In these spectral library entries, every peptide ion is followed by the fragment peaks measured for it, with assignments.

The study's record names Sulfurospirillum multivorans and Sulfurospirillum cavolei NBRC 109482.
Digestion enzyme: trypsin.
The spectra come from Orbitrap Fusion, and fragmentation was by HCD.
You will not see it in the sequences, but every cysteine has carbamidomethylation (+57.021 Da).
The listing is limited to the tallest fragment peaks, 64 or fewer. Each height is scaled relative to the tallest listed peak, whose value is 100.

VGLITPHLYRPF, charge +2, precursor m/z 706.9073
103.278	2	?
110.071	2	H immonium
120.081	2	F immonium
129.102	3	a2
136.076	3	Y immonium
157.097	3	b2
171.113	2	internal GL
173.451	5	?
173.456	2	?
187.144	2	internal IT-CO
197.129	1	internal IT-H2O
199.181	3	internal LI-CO
215.139	4	internal IT
225.160	5	?
227.175	2	internal LI
235.119	7	internal PH
251.150	2	internal HL
258.145	3	?
263.139	5	y2
270.181	30	b3
284.197	4	internal GLI
325.223	2	?
326.207	3	?
328.223	2	internal LIT
343.234	4	?
348.203	1	internal PHL
353.218	6	?
355.270	9	a4
367.234	6	?
371.229	6	?
383.265	4	b4
385.245	4	internal GLIT
416.727	20	y6^2
419.240	4	y3
421.719	2	?
456.318	2	a5
465.253	23	y7^2
466.303	4	b5-H2O
484.313	4	b5
493.765	2	?
506.772	2	y8-H2O^2
515.777	7	y8^2
563.314	2	y9-H2O^2
572.319	4	y9^2
575.841	2	b10^2
582.304	13	y4
628.862	2	y10^2
657.373	6	y11^2
667.368	4	internal PHLYR
695.388	13	y5
697.901	3	p-H2O^2
718.424	1	b7
766.374	2	?
768.415	2	?
782.432	2	?
832.447	8	y6
912.475	1	y7-NH3
929.500	100	y7
986.522	6	?
1012.539	2	y8-H2O
1030.548	40	y8
1143.632	12	y9
1150.674	2	b10
1313.739	2	y11
Estimated confidence: 99%

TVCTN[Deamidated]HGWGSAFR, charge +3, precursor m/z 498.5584
128.107	5	?
129.102	5	?
133.043	6	C(cam) immonium
136.076	13	?
147.113	1	?
155.118	2	?
156.077	3	?
158.093	1	y1-NH3
159.113	3	?
171.077	3	?
173.129	100	a2
175.119	8	y1
185.165	5	?
189.069	2	?
195.088	2	internal HG
201.124	13	b2
213.160	2	?
225.098	5	internal N[Deamidated]H-CO
234.091	4	internal CT-CO
253.093	1	internal N[Deamidated]H
262.086	2	internal CT
270.145	2	?
283.144	11	?
305.161	2	y2-NH3
310.115	1	internal N[Deamidated]HG
311.139	3	?
322.188	2	y2
336.130	1	internal TN[Deamidated]H-H2O
354.141	2	internal TN[Deamidated]H
357.177	2	?
359.102	1	?
393.225	2	y3
459.223	11	y8^2
469.151	2	?
471.223	2	?
480.257	3	y4
486.177	2	?
496.162	2	?
507.731	4	y9-H2O^2
514.172	3	internal CTN[Deamidated]H
516.737	6	y9^2
537.279	17	y5
558.255	4	y10-H2O^2
567.261	5	y10^2
571.193	1	?
588.336	4	?
592.766	2	?
593.268	2	?
593.769	2	?
629.265	2	?
629.758	3	?
637.766	1	?
638.269	12	y11-H2O^2
646.780	4	?
647.277	16	y11^2
687.405	12	?
723.359	10	y6
768.438	1	?
780.380	36	y7
809.407	1	?
834.474	4	?
897.481	2	?
917.440	5	y8
1032.467	6	y9
Estimated confidence: 99%

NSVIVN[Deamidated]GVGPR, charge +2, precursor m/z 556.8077
129.066	2	?
129.102	5	?
136.076	3	?
147.113	3	?
156.077	1	?
157.061	6	?
159.113	3	internal SV-CO
169.134	1	?
171.113	1	?
171.149	2	?
174.087	15	a2
175.119	2	y1
184.072	7	b2-H2O
185.165	15	internal VI-CO
187.108	3	internal SV
201.124	7	?
202.082	29	b2
213.160	13	internal VI
224.103	3	?
229.118	2	?
246.156	3	?
255.145	8	y2-NH3
256.129	3	?
265.130	6	?
266.114	4	?
272.172	1	y2
273.156	9	a3
283.140	31	b3-H2O
284.124	8	b3-NH3
300.192	2	internal SVI
301.151	61	b3
312.167	3	y3-NH3
312.228	3	internal VIV
329.193	5	y3
369.213	1	?
396.225	2	b4-H2O
397.208	2	b4-NH3
414.235	8	b4
428.262	2	y4
442.733	2	?
485.284	38	y5
573.264	6	?
582.301	2	?
583.284	4	y6-NH3
589.331	2	?
600.311	64	y6
681.369	2	?
682.351	2	y7-NH3
699.380	100	y7
702.307	4	?
783.413	2	?
794.453	2	?
801.375	6	?
812.464	98	y8
826.379	1	?
827.381	3	?
828.384	3	?
847.469	1	?
884.460	3	?
900.444	7	?
911.532	24	y9
998.489	3	?
998.564	1	y10
1008.549	6	?
Estimated confidence: 99%

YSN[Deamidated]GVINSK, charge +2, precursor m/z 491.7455
110.071	2	?
129.102	11	y1-H2O
130.086	4	y1-NH3
136.076	100	Y immonium
141.066	3	?
147.113	7	y1
159.076	2	?
175.119	4	?
178.086	8	?
187.071	2	?
187.144	2	?
195.077	3	?
201.123	3	?
223.108	30	a2
228.134	2	internal IN
230.114	5	?
233.092	2	b2-H2O
234.145	6	y2
240.134	2	?
251.103	11	b2
260.088	2	internal SN[Deamidated]G
260.197	2	?
265.118	3	?
272.124	6	internal N[Deamidated]GV
293.113	3	?
313.151	2	?
331.161	7	y3-NH3
341.146	2	?
345.140	2	?
348.119	2	b3-H2O
348.188	19	y3
359.156	5	internal SN[Deamidated]GV
385.208	2	internal N[Deamidated]GVI
397.256	3	?
416.298	2	?
432.731	2	?
434.730	7	?
444.246	4	y4-NH3
461.272	18	y4
465.246	2	?
472.241	2	?
494.240	2	?
506.273	3	?
523.286	3	?
560.341	4	y5
578.802	3	?
587.808	3	?
607.321	3	?
617.362	18	y6
620.316	2	?
638.399	3	?
684.369	2	?
691.353	6	?
714.379	2	y7-H2O
715.361	2	y7-NH3
732.390	31	y7
753.426	11	?
771.401	6	?
788.428	2	?
801.412	5	y8-H2O
819.422	37	y8
829.407	2	?
868.453	2	?
917.470	3	?
Estimated confidence: 99%

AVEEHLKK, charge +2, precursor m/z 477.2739
110.071	9	H immonium
129.102	42	y1-H2O
130.086	18	y1-NH3
136.076	12	?
143.082	3	?
143.118	100	a2
147.113	30	y1
161.092	11	?
171.077	5	?
171.113	34	b2
175.119	4	?
189.087	7	?
199.071	5	?
201.123	5	?
204.134	11	?
207.113	12	?
209.103	5	?
215.139	5	?
242.186	3	internal LK
249.160	6	?
251.150	9	internal HL
257.197	4	y2-H2O
267.109	4	internal EH
275.208	14	y2
298.140	5	?
300.155	3	b3
319.161	10	?
322.187	5	?
372.167	3	?
378.141	8	internal EEH-H2O
379.245	4	internal HLK
380.193	5	internal EHL
383.216	12	y6-H2O^2
388.292	7	y3
392.222	8	y6^2
396.152	20	internal EEH
441.756	16	y7^2
468.269	4	p-H2O^2
481.241	4	?
491.226	5	?
505.262	14	?
509.236	17	internal EEHL
525.351	14	y4
538.263	5	a5
542.294	4	?
566.258	10	b5
619.321	4	?
636.303	7	?
636.384	4	y5-H2O
637.306	11	?
637.332	10	?
651.347	4	a6
654.394	16	y5
659.345	4	?
679.342	9	b6
763.422	3	?
764.423	10	?
765.427	17	y6-H2O
783.437	72	y6
807.438	3	b7
825.447	4	?
833.437	3	?
851.455	4	?
882.506	5	y7
Estimated confidence: 99%